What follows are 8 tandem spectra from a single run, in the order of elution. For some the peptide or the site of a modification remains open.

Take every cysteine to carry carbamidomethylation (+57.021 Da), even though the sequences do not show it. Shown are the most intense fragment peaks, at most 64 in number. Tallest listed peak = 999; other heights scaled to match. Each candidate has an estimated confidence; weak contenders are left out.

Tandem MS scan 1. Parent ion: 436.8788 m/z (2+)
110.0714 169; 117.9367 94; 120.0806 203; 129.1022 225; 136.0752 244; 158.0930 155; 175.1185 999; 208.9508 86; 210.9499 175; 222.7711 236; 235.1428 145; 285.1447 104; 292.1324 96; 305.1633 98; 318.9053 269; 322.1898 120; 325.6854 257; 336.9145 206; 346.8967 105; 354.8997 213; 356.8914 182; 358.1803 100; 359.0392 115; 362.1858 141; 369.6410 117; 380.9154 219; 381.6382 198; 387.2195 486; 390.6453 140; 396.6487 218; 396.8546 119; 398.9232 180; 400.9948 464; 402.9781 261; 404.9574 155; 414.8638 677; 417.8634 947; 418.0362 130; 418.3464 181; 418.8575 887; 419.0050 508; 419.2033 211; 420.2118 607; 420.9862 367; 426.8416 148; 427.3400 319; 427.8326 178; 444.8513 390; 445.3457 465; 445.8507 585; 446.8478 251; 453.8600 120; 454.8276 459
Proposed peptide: none found

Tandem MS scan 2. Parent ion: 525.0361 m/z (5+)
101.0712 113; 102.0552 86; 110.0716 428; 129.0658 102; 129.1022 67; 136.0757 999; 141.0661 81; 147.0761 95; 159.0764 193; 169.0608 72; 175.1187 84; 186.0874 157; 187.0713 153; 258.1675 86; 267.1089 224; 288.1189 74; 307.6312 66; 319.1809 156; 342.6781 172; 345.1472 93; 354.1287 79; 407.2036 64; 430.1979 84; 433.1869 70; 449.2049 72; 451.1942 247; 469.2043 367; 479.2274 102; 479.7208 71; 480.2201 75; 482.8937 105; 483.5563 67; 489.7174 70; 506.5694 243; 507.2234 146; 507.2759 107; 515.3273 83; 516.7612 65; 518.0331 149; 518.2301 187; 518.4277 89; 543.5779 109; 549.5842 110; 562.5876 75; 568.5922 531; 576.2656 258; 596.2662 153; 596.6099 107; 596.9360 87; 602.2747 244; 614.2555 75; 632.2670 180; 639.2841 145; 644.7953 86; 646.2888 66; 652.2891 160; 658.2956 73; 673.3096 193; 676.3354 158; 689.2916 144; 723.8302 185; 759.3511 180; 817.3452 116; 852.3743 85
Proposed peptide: HETTYGQTGEATGHGHSGHGQSTQR, confident
Share of listed intensity explained: 70% | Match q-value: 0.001 | Protein's organism: Homo sapiens
Peak assignments: 101.0712 Imm-Q, 102.0552 Imm-E, 110.0716 Imm-H, 136.0757 Imm-Y, 141.0661 int TG-H2O, 159.0764 int TG, 169.0608 int GE-H2O, 175.1187 y1, 186.0874 int GQ, 187.0713 int GE, 267.1089 b2, 288.1189 int TGE, 307.6312 b5-H2O++, 345.1472 b6++, 407.2036 y7++, 430.1979 y12+++, 449.2049 y13+++, 451.1942 b4-H2O, 469.2043 b4, 479.2274 y9++, 482.8937 y14+++, 506.5694 y15+++, 549.5842 y16+++, 568.5922 y17+++, 576.2656 y11++, 602.2747 y18+++, 614.2555 b5-H2O, 632.2670 b5, 644.7953 y12++, 673.3096 y13++, 676.3354 y6, 689.2916 b6, 723.8302 y14++, 759.3511 y15++, 817.3452 b7, 852.3743 y17++

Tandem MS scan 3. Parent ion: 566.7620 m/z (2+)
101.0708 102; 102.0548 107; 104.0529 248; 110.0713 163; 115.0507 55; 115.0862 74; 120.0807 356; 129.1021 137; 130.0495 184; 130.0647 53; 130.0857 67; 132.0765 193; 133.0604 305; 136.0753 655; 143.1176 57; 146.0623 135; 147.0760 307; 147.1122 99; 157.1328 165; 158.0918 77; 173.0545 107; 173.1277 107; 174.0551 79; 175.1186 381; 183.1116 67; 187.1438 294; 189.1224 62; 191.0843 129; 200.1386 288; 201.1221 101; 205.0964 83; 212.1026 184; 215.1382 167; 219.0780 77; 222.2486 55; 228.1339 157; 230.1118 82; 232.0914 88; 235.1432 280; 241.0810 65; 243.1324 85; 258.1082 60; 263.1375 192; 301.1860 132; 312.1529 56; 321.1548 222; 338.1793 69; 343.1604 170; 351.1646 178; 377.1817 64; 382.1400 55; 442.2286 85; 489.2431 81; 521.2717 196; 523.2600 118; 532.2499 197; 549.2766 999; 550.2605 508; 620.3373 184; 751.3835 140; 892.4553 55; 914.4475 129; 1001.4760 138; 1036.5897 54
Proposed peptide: MSYMVGYGPK, confident
Share of listed intensity explained: 23% | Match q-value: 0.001
Peak assignments: 104.0529 Imm-M, 129.1021 y1-H2O, 130.0857 y1-NH3, 136.0753 Imm-Y, 147.1122 y1, 191.0843 a2, 219.0780 b2, 301.1860 y3, 377.1817 int VGYG, 382.1400 b3, 521.2717 y5, 620.3373 y6, 751.3835 y7, 914.4475 y8, 1001.4760 y9

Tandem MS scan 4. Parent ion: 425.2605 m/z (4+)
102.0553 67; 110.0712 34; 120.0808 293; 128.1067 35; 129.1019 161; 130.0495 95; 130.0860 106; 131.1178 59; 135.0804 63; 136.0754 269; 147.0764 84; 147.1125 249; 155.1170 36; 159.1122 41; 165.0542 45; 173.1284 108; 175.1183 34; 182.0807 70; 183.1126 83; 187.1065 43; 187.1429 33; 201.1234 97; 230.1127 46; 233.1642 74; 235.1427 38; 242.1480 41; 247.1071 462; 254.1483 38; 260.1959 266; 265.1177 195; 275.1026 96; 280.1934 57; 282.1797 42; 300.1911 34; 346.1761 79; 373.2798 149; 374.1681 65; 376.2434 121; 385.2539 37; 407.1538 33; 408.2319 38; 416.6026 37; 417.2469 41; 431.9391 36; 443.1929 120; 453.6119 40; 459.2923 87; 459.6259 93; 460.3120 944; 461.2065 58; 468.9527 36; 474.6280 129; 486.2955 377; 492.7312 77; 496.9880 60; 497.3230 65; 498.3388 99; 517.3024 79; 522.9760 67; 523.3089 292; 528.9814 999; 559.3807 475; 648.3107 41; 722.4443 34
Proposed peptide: not identified

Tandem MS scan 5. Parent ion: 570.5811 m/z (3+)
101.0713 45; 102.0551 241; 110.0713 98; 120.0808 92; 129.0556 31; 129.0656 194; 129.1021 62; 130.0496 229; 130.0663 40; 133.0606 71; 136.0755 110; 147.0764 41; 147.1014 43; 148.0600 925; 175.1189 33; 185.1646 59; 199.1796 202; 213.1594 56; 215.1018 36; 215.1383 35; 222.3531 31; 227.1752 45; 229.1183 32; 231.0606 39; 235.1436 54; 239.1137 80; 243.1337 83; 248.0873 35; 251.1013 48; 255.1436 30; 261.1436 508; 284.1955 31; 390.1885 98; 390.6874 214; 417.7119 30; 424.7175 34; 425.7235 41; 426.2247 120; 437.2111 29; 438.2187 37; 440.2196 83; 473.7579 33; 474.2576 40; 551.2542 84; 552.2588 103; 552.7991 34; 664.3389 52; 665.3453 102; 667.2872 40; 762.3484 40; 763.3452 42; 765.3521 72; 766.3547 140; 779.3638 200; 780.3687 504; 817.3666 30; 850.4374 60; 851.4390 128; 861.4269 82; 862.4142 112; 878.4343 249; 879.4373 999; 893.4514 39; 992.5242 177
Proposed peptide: unknown

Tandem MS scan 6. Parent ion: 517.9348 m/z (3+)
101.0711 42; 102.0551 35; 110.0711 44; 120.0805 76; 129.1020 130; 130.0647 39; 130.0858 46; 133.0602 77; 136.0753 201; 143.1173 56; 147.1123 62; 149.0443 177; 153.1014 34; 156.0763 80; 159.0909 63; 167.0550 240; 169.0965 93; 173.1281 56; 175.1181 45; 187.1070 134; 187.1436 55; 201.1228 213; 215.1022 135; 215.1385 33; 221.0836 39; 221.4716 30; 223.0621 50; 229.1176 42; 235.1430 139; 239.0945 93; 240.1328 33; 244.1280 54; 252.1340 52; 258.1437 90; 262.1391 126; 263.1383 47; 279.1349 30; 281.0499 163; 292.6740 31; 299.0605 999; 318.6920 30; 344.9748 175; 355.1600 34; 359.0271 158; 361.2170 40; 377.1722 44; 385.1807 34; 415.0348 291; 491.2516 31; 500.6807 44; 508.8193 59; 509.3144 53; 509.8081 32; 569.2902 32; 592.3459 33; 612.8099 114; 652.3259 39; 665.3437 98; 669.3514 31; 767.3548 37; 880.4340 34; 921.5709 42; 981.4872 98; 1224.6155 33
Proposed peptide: VDISGVTLDKFDDK, confident
Share of listed intensity explained: 22% | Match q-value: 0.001
Peak assignments: 120.0805 Imm-F, 129.1020 y1-H2O, 130.0858 y1-NH3, 147.1123 y1, 187.1070 a2, 215.1022 b2, 244.1280 y2-H2O, 262.1391 y2, 377.1722 y3, 491.2516 y8++, 569.2902 y10++, 612.8099 y11++, 652.3259 y5, 669.3514 y12++, 767.3548 y6, 880.4340 y7, 981.4872 y8, 1224.6155 y11

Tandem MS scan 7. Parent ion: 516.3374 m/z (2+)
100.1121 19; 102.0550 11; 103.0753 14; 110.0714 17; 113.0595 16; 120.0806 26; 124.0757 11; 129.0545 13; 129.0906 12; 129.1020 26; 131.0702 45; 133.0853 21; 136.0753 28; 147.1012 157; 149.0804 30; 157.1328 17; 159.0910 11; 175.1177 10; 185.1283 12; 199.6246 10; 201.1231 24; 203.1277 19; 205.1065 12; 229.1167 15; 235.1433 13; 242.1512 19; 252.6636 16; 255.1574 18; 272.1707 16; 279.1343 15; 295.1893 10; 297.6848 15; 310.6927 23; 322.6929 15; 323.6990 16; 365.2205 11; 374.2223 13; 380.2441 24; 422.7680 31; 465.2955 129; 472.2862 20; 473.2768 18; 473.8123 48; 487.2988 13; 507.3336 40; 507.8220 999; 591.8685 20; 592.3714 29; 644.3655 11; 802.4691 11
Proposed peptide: no confident match

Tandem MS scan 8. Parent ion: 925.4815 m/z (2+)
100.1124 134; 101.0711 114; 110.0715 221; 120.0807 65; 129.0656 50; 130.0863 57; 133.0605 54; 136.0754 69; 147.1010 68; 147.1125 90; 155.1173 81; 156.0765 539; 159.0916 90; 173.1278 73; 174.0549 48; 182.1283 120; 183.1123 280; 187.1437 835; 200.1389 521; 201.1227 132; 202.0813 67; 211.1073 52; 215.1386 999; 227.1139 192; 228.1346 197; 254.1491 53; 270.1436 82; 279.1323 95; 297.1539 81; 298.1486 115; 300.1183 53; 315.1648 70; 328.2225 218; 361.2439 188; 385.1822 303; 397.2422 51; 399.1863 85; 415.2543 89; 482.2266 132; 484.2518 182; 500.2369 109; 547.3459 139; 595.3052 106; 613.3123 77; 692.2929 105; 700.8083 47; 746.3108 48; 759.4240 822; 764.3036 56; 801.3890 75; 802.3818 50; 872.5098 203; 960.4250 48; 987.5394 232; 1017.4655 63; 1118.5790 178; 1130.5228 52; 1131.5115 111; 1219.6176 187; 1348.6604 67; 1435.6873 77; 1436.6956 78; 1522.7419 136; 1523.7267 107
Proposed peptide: TILSSETMDIPDSVTIK, confident
Share of listed intensity explained: 54% | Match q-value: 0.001
Peak assignments: 130.0863 y1-NH3, 147.1125 y1, 173.1278 int LS-CO, 183.1123 int LS-H2O, 187.1437 a2, 201.1227 int LS, 215.1386 b2, 300.1183 int PDS, 328.2225 b3, 361.2439 y3, 397.2422 b4-H2O, 399.1863 int PDSV, 415.2543 b4, 500.2369 int PDSVT, 547.3459 y5, 613.3123 b6-H2O, 759.4240 y7, 872.5098 y8, 960.4250 b9-H2O, 987.5394 y9, 1118.5790 y10, 1219.6176 y11, 1348.6604 y12, 1435.6873 y13, 1436.6956 y13 M+1, 1522.7419 y14

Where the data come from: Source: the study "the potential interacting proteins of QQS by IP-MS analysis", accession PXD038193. The sample is from Arabidopsis thaliana. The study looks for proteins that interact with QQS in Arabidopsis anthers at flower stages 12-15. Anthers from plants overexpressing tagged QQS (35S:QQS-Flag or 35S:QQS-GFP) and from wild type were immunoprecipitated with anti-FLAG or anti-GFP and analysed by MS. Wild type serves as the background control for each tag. Sample conditions: material: anthers; time: flower stage 12-15; genotype: wild type; extract: anti-GFP immunoprecipitation. Enzyme used for proteolysis: trypsin. The instrument was LTQ, and the fragmentation method was HCD.